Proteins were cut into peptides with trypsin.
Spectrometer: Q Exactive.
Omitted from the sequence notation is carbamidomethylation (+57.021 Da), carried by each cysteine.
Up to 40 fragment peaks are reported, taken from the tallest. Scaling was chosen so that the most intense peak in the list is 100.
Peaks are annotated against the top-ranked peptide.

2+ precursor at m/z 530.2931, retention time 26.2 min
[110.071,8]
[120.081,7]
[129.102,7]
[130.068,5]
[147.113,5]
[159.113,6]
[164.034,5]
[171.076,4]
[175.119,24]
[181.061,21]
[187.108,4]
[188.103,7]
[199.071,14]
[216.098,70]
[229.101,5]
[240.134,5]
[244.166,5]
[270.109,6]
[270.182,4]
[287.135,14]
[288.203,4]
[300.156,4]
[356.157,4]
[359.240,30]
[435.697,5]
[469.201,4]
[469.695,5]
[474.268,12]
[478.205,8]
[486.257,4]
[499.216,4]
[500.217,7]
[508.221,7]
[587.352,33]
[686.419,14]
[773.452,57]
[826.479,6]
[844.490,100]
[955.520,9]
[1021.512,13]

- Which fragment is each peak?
  y1 175.119 | y2 288.203 | y3 359.240 | y4 474.268 | y5 587.352 | y6 686.419 | y7 773.452 | y8 844.490 | b2 216.098 | b3 287.135 | y8-18 826.479 | y9-17 955.520 | b2-17 199.071 | b3-17 270.109 | b4-18 356.157 | a2 188.103 | internal SV-28 159.113 | internal SV 187.108 | internal LDA 300.156

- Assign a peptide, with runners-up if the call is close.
    SQASVLDAIR | 99%